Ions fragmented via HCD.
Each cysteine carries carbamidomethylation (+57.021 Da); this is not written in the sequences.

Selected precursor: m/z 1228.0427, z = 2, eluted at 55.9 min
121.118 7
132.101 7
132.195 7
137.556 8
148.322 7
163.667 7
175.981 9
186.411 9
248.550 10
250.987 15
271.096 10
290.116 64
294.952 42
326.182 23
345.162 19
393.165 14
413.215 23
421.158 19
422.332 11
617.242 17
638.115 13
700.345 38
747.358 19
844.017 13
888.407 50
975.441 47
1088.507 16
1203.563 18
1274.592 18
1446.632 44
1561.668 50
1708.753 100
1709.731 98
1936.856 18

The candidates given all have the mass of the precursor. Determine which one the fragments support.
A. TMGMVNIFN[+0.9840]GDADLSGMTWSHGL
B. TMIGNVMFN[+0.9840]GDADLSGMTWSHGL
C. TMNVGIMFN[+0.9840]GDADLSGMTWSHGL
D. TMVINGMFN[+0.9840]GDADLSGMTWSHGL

A (TMGMVNIFN[+0.9840]GDADLSGMTWSHGL).

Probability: 99%
Labelled peaks:
132.101,y1
290.116,b3
326.182,y3
345.162,int(MVN)
393.165,a4
413.215,y4
421.158,b4
617.242,b6-NH3
700.345,y6
747.358,b7
888.407,y8
975.441,y9
1088.507,y10
1203.563,y11
1274.592,y12
1446.632,y14
1561.668,y15
1708.753,y16